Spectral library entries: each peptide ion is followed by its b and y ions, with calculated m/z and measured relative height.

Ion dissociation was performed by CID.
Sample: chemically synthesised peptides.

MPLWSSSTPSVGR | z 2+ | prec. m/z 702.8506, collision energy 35
(229.101 | 1) [b2]
(232.140 | 2) [y2]
(308.674 | 1) [y6 2+]
(331.209 | 1) [y3]
(342.185 | 28) [b3]
(352.190 | 1) [y7 2+]
(418.241 | 2) [y4]
(439.222 | 1) [y9 2+]
(515.294 | 40) [y5]
(528.264 | 16) [b4]
(532.262 | 2) [y10 2+]
(588.804 | 2) [y11 2+]
(615.296 | 7) [b5]
(616.341 | 19) [y6]
(637.330 | 31) [y12 2+]
(703.373 | 1) [y7]
(789.360 | 2) [b7]
(790.405 | 37) [y8]
(877.437 | 100) [y9]
(890.408 | 4) [b8]
(987.460 | 1) [b9]
(1063.517 | 51) [y10]
(1074.492 | 1) [b10]
(1173.561 | 2) [b11]
(1176.601 | 13) [y11]
(1230.582 | 1) [b12]
(1273.654 | 2) [y12]

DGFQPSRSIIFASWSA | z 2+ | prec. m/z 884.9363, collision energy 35
(320.124 | 2) [b3]
(363.166 | 8) [y3]
(438.204 | 1) [b8 2+]
(448.183 | 4) [b4]
(450.198 | 11) [y4]
(494.746 | 1) [b9 2+]
(521.235 | 12) [y5]
(545.235 | 1) [b5]
(551.288 | 3) [b10 2+]
(569.306 | 1) [y10 2+]
(624.822 | 7) [b11 2+]
(632.267 | 2) [b6]
(660.341 | 16) [b12 2+]
(661.349 | 3) [y12 2+]
(668.304 | 42) [y6]
(703.857 | 15) [b13 2+]
(725.378 | 6) [y13 2+]
(781.388 | 20) [y7]
(788.369 | 79) [b7]
(796.896 | 20) [b14 2+]
(798.912 | 3) [y14 2+]
(827.423 | 3) [y15 2+]
(840.412 | 86) [b15 2+]
(875.401 | 6) [b8]
(894.472 | 1) [y8]
(981.504 | 2) [y9]
(988.485 | 32) [b9]
(1101.569 | 100) [b10]
(1137.605 | 2) [y10]
(1224.637 | 1) [y11]
(1248.637 | 46) [b11]
(1319.674 | 70) [b12]
(1321.690 | 22) [y12]
(1406.706 | 26) [b13]
(1449.749 | 1) [y13]
(1592.786 | 1) [b14]

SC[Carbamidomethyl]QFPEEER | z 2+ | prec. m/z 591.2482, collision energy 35
(175.119 | 1) [y1]
(248.070 | 18) [b2]
(304.162 | 4) [y2]
(330.153 | 2) [y5 2+]
(376.129 | 14) [b3]
(403.688 | 1) [y6 2+]
(433.204 | 4) [y3]
(467.717 | 5) [y7 2+]
(523.197 | 52) [b4]
(547.732 | 5) [y8 2+]
(562.247 | 3) [y4]
(620.250 | 1) [b5]
(659.299 | 100) [y5]
(749.292 | 2) [b6]
(806.368 | 53) [y6]
(878.335 | 4) [b7]
(934.427 | 47) [y7]
(1007.378 | 3) [b8]
(1094.457 | 1) [y8]

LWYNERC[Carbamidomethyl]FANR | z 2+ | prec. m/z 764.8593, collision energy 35
(289.162 | 18) [y2]
(300.171 | 39) [b2]
(334.153 | 2) [y5 2+]
(360.199 | 18) [y3]
(412.203 | 76) [y6 2+]
(463.234 | 14) [b3]
(476.725 | 14) [y7 2+]
(507.267 | 50) [y4]
(511.729 | 6) [b7 2+]
(533.746 | 30) [y8 2+]
(577.277 | 20) [b4]
(585.263 | 13) [b8 2+]
(615.278 | 48) [y9 2+]
(620.782 | 8) [b9 2+]
(667.298 | 100) [y5]
(706.320 | 25) [b5]
(708.317 | 54) [y10 2+]
(823.399 | 32) [y6]
(862.421 | 47) [b6]
(952.442 | 5) [y7]
(1022.451 | 17) [b7]
(1066.485 | 5) [y8]
(1169.520 | 61) [b8]
(1229.548 | 3) [y9]
(1240.557 | 44) [b9]
(1354.600 | 97) [b10]

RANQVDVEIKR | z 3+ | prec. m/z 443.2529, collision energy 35
(152.111 | 1) [y2 2+]
(171.598 | 1) [b3 2+]
(175.119 | 8) [y1]
(208.653 | 6) [y3 2+]
(228.146 | 4) [b2]
(235.627 | 4) [b4 2+]
(273.174 | 3) [y4 2+]
(285.161 | 3) [b5 2+]
(303.214 | 9) [y2]
(322.708 | 100) [y5 2+]
(342.188 | 10) [b3]
(342.675 | 10) [b6 2+]
(380.222 | 13) [y6 2+]
(392.209 | 2) [b7 2+]
(416.298 | 37) [y3]
(429.756 | 3) [y7 2+]
(456.730 | 2) [b8 2+]
(470.247 | 47) [b4]
(493.785 | 1) [y8 2+]
(513.272 | 1) [b9 2+]
(545.341 | 40) [y4]
(550.807 | 1) [y9 2+]
(569.315 | 12) [b5]
(577.320 | 1) [b10 2+]
(586.325 | 5) [y10 2+]
(644.409 | 17) [y5]
(684.342 | 55) [b6]
(759.436 | 26) [y6]
(783.411 | 5) [b7]
(858.504 | 2) [y7]
(912.453 | 4) [b8]
(986.563 | 1) [y8]
(1025.537 | 1) [b9]

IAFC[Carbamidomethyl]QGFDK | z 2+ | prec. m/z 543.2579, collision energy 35
(185.128 | 11) [b2]
(262.140 | 4) [y2]
(332.197 | 4) [b3]
(377.663 | 1) [y6 2+]
(409.208 | 3) [y3]
(451.197 | 100) [y7 2+]
(466.230 | 10) [y4]
(486.716 | 8) [y8 2+]
(492.228 | 3) [b4]
(594.288 | 12) [y5]
(620.286 | 3) [b5]
(677.308 | 2) [b6]
(754.319 | 29) [y6]
(824.376 | 3) [b7]
(901.387 | 80) [y7]
(939.403 | 6) [b8]
(972.424 | 19) [y8]

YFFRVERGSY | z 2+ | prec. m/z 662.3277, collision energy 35
(269.113 | 1) [y2]
(306.143 | 1) [y5 2+]
(311.139 | 4) [b2]
(326.135 | 1) [y3]
(357.192 | 1) [b5 2+]
(421.713 | 1) [b6 2+]
(433.728 | 2) [y7 2+]
(458.207 | 1) [b3]
(482.236 | 12) [y4]
(499.764 | 13) [b7 2+]
(507.262 | 5) [y8 2+]
(528.275 | 3) [b8 2+]
(571.791 | 13) [b9 2+]
(580.796 | 100) [y9 2+]
(611.278 | 4) [y5]
(614.309 | 5) [b4]
(710.347 | 9) [y6]
(713.377 | 2) [b5]
(842.420 | 12) [b6]
(866.448 | 1) [y7]
(998.521 | 1) [b7]
(1013.516 | 1) [y8]
(1142.574 | 1) [b9]
(1160.585 | 1) [y9]

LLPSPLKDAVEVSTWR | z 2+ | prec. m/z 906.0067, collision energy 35
(324.228 | 1) [b3]
(361.198 | 1) [y2]
(411.260 | 1) [b4]
(462.246 | 2) [y3]
(468.282 | 1) [b9 2+]
(474.251 | 1) [y8 2+]
(508.313 | 1) [b5]
(517.816 | 1) [b10 2+]
(531.764 | 1) [y9 2+]
(549.278 | 8) [y4]
(582.337 | 1) [b11 2+]
(595.812 | 4) [y10 2+]
(621.397 | 1) [b6]
(631.871 | 1) [b12 2+]
(648.346 | 9) [y5]
(652.354 | 1) [y11 2+]
(675.387 | 1) [b13 2+]
(700.880 | 44) [y12 2+]
(744.396 | 6) [y13 2+]
(749.492 | 17) [b7]
(777.389 | 12) [y6]
(792.923 | 100) [y14 2+]
(849.465 | 7) [y15 2+]
(864.519 | 5) [b8]
(876.457 | 9) [y7]
(935.556 | 2) [b9]
(947.495 | 14) [y8]
(1034.625 | 2) [b10]
(1062.521 | 28) [y9]
(1163.667 | 3) [b11]
(1190.616 | 11) [y10]
(1262.735 | 2) [b12]
(1303.700 | 3) [y11]
(1349.767 | 1) [b13]
(1400.753 | 16) [y12]
(1450.815 | 1) [b14]
(1487.785 | 3) [y13]
(1584.838 | 8) [y14]
(1636.895 | 1) [b15]

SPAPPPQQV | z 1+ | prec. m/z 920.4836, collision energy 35
(353.182 | 1) [b4]
(374.203 | 1) [y3]
(450.235 | 1) [b5]
(471.256 | 4) [y4]
(547.287 | 1) [b6]
(568.309 | 16) [y5]
(665.362 | 100) [y6]
(675.346 | 1) [b7]
(736.399 | 17) [y7]
(803.405 | 5) [b8]
(833.452 | 1) [y8]